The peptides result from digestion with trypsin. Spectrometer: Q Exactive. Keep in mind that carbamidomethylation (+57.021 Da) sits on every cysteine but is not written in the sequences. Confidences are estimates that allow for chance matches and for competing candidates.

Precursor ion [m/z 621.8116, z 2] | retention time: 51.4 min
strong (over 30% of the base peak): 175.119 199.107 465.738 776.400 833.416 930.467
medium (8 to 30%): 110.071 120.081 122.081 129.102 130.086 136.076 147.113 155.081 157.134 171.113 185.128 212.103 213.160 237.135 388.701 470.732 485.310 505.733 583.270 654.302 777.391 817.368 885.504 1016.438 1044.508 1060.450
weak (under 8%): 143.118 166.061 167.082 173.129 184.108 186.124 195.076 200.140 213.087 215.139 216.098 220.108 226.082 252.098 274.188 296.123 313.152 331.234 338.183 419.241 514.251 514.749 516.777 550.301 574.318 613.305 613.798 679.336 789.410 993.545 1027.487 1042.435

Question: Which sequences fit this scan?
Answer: TPNPGPEFIDR
Confidence in the match: 99%

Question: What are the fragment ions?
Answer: 120.081 imm(F), 155.081 int(PG), 171.113 a2, 175.119 y1, 184.108 int(PN-CO), 199.107 b2, 212.103 int(PN), 296.123 b3-NH3, 313.152 b3, 388.701 y6++, 465.738 y8++, 514.251 y9-NH3++, 514.749 y9-NH3++ isotope, 550.301 y4, 613.305 prec-NH3++, 679.336 y5, 776.400 y6, 833.416 y7, 930.467 y8, 1027.487 y9-NH3, 1044.508 y9